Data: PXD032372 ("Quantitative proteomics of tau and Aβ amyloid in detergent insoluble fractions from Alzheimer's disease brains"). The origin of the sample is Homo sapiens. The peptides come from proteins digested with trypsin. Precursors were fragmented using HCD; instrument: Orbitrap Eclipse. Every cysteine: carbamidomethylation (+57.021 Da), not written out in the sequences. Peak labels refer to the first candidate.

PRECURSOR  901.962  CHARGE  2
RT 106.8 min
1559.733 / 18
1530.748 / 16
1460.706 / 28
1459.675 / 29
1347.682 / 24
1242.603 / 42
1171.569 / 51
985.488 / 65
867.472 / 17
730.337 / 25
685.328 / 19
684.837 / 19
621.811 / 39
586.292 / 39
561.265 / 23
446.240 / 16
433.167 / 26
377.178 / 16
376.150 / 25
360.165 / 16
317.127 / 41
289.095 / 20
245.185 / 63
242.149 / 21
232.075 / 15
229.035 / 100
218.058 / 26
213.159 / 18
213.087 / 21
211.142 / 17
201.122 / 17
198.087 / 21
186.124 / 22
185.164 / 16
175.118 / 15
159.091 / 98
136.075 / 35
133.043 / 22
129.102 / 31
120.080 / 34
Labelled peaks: 133.043 (imm C(cam)), 136.075 (imm Y), 159.091 (imm W), 185.164 (int VI-28), 186.124 (int GK), 213.087 (b2), 213.159 (int VI), 218.058 (int CG), 232.075 (int AC), 245.185 (y2), 289.095 (int ACG), 317.127 (int CGV), 376.150 (b3), 433.167 (b4), 446.240 (int PYGK), 561.265 (b5), 586.292 (b10(2+)), 621.811 (b11(2+)), 730.337 (b13(2+)), 985.488 (b9), 1171.569 (b10), 1242.603 (b11), 1459.675 (b13)
Top candidate: DPYGKPVDIWACGVIL - 0.50 / DPYGKPVDLWACGVIL - 0.50
Mass alone cannot separate the I and L versions.